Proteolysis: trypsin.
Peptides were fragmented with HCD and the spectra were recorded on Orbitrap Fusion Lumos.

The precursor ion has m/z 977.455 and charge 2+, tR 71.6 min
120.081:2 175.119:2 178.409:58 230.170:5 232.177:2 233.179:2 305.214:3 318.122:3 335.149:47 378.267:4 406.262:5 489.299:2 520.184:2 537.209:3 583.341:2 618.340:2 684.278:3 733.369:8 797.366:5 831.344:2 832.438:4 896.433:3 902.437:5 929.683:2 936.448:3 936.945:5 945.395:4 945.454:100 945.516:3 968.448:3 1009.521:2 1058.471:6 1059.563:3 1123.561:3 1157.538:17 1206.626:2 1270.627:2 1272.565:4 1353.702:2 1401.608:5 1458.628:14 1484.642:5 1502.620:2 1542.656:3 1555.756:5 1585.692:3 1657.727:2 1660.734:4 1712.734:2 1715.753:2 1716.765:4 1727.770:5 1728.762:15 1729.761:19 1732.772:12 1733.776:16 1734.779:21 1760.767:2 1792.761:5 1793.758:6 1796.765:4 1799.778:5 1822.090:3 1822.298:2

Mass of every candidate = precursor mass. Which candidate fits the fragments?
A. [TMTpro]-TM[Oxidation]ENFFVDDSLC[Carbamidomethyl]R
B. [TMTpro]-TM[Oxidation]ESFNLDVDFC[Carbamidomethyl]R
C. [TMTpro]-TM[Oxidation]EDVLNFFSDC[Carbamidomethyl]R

C, which is [TMTpro]-TM[Oxidation]EDVLNFFSDC[Carbamidomethyl]R. Matched b and y ions: 5 for A, 5 for B and 16 for C.

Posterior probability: 0.99
Assignments: 175.119 y1, 335.149 y2, 537.209 y4, 684.278 y5, 831.344 y6, 945.395 y7, 1058.471 y8, 1157.538 y9, 1272.565 y10, 1401.608 y11, 406.262 b1, 797.366 b4, 896.433 b5, 1009.521 b6, 1123.561 b7, 1270.627 b8, 318.122 y2-NH3, 520.184 y4-NH3, 1484.642 y12-CH4SO, 489.299 b2-CH4SO, 618.340 b3-CH4SO, 733.369 b4-CH4SO, 832.438 b5-CH4SO, 945.516 b6-CH4SO, 1059.563 b7-CH4SO, 1206.626 b8-CH4SO, 1353.702 b9-CH4SO, 1555.756 b11-CH4SO, 378.267 a1, 945.454 prec-CH4SO++, 968.448 prec-H2O++, 120.081 imm. F, 305.214 cleaved tag